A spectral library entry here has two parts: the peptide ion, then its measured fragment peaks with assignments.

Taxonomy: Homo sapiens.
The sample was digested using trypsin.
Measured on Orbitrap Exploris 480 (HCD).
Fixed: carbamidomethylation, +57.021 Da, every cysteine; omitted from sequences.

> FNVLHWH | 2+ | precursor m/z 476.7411
mz: 110.071; int: 16.60; assignment: imm(H)
mz: 120.080; int: 100.00; assignment: imm(F)
mz: 129.102; int: 3.65
mz: 136.075; int: 7.65
mz: 139.086; int: 10.70
mz: 147.112; int: 2.22
mz: 156.076; int: 16.38; assignment: y1
mz: 167.081; int: 8.67
mz: 173.128; int: 6.66
mz: 175.086; int: 3.09
mz: 175.118; int: 4.01
mz: 186.122; int: 4.51; assignment: int(NV-CO)
mz: 201.123; int: 6.16
mz: 214.118; int: 2.42; assignment: int(NV)
mz: 217.096; int: 14.71
mz: 234.123; int: 6.27; assignment: a2
mz: 245.091; int: 8.54; assignment: b2-NH3
mz: 251.150; int: 6.47; assignment: int(LH)
mz: 254.113; int: 3.71
mz: 262.117; int: 44.34; assignment: b2
mz: 264.132; int: 8.10
mz: 270.144; int: 3.36
mz: 279.174; int: 2.55
mz: 280.128; int: 2.46
mz: 285.173; int: 2.62
mz: 296.149; int: 4.21
mz: 298.140; int: 3.56
mz: 316.163; int: 5.79
mz: 324.144; int: 19.54; assignment: y2-H2O
mz: 325.127; int: 4.38
mz: 327.700; int: 7.41
mz: 342.155; int: 25.02; assignment: y2
mz: 346.186; int: 3.63; assignment: y5 2+
mz: 347.202; int: 3.44
mz: 350.218; int: 10.27; assignment: int(VLH)
mz: 361.186; int: 11.75; assignment: b3
mz: 362.210; int: 19.59
mz: 367.196; int: 8.05
mz: 403.207; int: 6.15; assignment: y6 2+
mz: 419.723; int: 2.61
mz: 428.259; int: 4.02
mz: 429.249; int: 3.67
mz: 437.228; int: 10.24; assignment: int(LHW)
mz: 460.288; int: 9.77
mz: 461.285; int: 2.82
mz: 464.259; int: 4.97; assignment: int(NVLH)
mz: 467.258; int: 2.55
mz: 468.228; int: 8.03; assignment: p-NH3 2+
mz: 479.212; int: 19.07; assignment: y3
mz: 508.302; int: 2.32
mz: 536.294; int: 6.16; assignment: int(VLHW)
mz: 557.338; int: 52.93
mz: 583.332; int: 2.44
mz: 592.297; int: 20.36; assignment: y4
mz: 602.286; int: 2.69
mz: 650.344; int: 4.17
mz: 654.391; int: 6.39
mz: 691.362; int: 19.08; assignment: y5
mz: 701.347; int: 2.68
mz: 753.389; int: 5.49
mz: 788.384; int: 3.18; assignment: y6-NH3
mz: 805.404; int: 13.02; assignment: y6
mz: 816.375; int: 11.12
mz: 838.436; int: 11.77
Conf.: near certain